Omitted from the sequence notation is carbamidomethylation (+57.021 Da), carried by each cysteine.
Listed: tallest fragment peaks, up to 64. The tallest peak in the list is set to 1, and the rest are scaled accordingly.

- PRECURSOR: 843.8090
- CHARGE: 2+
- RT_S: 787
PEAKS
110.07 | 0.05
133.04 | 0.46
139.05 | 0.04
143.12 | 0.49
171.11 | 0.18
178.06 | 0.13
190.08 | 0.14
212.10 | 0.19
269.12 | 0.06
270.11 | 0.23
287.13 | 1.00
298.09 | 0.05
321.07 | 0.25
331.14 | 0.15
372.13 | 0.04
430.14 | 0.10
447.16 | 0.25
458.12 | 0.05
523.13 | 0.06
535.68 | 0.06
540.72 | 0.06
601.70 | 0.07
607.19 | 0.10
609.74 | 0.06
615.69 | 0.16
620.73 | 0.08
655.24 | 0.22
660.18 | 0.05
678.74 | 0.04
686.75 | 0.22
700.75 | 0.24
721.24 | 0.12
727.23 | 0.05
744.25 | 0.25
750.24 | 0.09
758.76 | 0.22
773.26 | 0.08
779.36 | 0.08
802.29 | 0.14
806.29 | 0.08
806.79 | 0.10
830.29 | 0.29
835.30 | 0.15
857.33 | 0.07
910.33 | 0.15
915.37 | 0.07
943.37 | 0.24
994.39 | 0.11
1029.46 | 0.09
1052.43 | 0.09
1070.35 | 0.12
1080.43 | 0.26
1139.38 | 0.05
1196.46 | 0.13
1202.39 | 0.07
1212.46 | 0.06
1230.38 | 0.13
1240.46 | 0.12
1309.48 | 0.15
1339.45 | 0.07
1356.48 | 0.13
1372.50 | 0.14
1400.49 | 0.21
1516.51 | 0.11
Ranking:
  AVCCSDHIHCCPNG (99%)
PTMs: only the fixed ones
Formula: C64H99N23O23S4
Calculated monoisotopic mass: 1685.6167 Da
Intensity explained: 78%
Protein match: Progranulin-like (LOC116298313, A0A6P8IC93)
Position in protein: 154-167
Neutral mass: 1685.603 Da
Peak annotations: 287.13 (y3) | 143.12 (a2) | 133.04 (C(cam) immonium) | 830.29 (b7) | 1080.43 (b9) | 447.16 (y4) | 744.25 (y6) | 321.07 (int. CC) | 700.75 (b11 2+) | 943.37 (b8) | 270.11 (y3-NH3) | 758.76 (y12 2+) | 1400.49 (b11) | 212.10 (int. PN) | 171.11 (b2) | 331.14 (b3) | 835.30 (precursor-NH3 2+) | 1372.50 (a11) | 802.29 (a7) | 190.08 (y2) | 1356.48 (y11) | 1196.46 (y10) | 1240.46 (b10) | 1516.51 (y12) | 994.39 (y8) | 806.79 (b13 2+ isotope) | 430.14 (y4-NH3) | 607.19 (y5) | 750.24 (y12-NH3 2+) | 1052.43 (a9) | 620.73 (b10 2+) | 806.29 (b13 2+) | 857.33 (y7) | 915.37 (a8) | 1339.45 (y11-NH3) | 540.72 (b9 2+) | 269.12 (y3-H2O) | 1212.46 (a10) | 523.13 (int. CCSD) | 110.07 (H immonium) | 727.23 (y6-NH3) | 458.12 (int. HCC) | 298.09 (int. HC) | 678.74 (y11 2+) | 372.13 (int. CPN)

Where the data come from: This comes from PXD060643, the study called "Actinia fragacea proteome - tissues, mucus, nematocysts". organism=Actinia fragacea. Protease: trypsin. Fragment spectra were generated by HCD and measured on Q Exactive HF.